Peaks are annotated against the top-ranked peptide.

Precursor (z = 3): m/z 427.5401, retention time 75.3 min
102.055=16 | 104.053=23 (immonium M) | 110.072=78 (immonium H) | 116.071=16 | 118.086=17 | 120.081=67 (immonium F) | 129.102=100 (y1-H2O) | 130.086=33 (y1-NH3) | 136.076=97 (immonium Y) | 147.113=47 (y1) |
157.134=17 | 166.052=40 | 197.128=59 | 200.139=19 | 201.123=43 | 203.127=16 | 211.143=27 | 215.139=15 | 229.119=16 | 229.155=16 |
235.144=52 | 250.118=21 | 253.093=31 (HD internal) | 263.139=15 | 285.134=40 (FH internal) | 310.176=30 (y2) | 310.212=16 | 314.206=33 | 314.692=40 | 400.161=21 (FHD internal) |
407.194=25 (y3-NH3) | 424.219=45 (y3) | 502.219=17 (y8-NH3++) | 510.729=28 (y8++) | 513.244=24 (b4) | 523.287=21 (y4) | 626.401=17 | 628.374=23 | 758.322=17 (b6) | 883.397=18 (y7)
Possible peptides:
1) LFHDMNVNYK - 0.99
Calculated monoisotopic mass: 1279.6019 Da
Precursor error: -2.7 ppm
Explained intensity: 59%
Bond coverage: 7 of 9
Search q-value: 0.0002
Source protein: Glutaredoxin-2, mitochondrial (GLRX2, Q9NS18)
Position in protein: 86-95
Protein's organism: Homo sapiens
Measured neutral mass: 1279.598 Da
Residues whose order the peaks leave open: L1-F2, M5-N6

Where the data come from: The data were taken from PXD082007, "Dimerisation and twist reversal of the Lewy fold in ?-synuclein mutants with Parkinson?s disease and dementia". The sample is from Homo sapiens. Recorded for this sample: material: brain; extract: sarkosyl-insoluble fraction; method: label-free LC-MS/MS, Q Exactive Plus. Digestion: trypsin. The fragments were produced by HCD.